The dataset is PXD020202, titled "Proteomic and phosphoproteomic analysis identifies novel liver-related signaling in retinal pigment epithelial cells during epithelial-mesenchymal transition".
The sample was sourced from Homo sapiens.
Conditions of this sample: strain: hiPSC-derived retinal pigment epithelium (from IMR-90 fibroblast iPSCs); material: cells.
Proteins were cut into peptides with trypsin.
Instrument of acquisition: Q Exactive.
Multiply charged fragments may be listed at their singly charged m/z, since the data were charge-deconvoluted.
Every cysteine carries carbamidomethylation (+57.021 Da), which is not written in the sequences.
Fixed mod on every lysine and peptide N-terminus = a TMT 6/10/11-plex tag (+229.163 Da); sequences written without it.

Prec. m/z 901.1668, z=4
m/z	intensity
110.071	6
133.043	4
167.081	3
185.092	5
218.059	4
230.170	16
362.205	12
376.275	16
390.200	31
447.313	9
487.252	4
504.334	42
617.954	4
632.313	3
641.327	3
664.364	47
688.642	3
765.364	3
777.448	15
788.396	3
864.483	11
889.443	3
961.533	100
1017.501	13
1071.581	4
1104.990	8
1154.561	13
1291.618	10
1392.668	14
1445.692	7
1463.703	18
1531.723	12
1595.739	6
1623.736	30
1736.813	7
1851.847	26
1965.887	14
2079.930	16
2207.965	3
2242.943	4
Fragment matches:
376.275: y1+ +K
447.313: y2+ +A
504.334: y3+ +G
664.364: y4+ +C
777.448: y5+ +L
864.483: y6+ +S
961.533: y7+ +P
390.200: b1+ +C
487.252: b2+ +P
641.327: b4+ +PG
788.396: b5+ +F
889.443: b6+ +T
1017.501: b7+ +Q
1154.561: b8+ +H
1291.618: b9+ +H
1392.668: b10+ +T
1463.703: b11+ +A
1623.736: b12+ +C
1736.813: b13+ +I
1851.847: b14+ +D
617.954: b14+++
1965.887: b15+ +N
2079.930: b16+ +N
1104.990: b17++ +E
1071.581: y8-H2O+
1445.692: b11-H2O+
362.205: a1+
1595.739: a12+
167.081: PS-H2O internal
185.092: PS internal
218.059: CG internal
110.071: imm. H
133.043: imm. C(cam)
230.170: whole tag
Candidates, best first:
* CPPGFTQHHTACIDNNECGSQPSLCGAK (0.99)
PTMs: only the fixed ones | Molecular formula: C143[13C]8H235N43[15N]2O49S4 | Precursor mass error: +0.2 ppm | Bond coverage: 23 of 27 | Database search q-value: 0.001 | Protein match: Fibrillin-2 (FBN2, P35556) | Residues whose order the peaks leave open: P3-G4, C18-Q21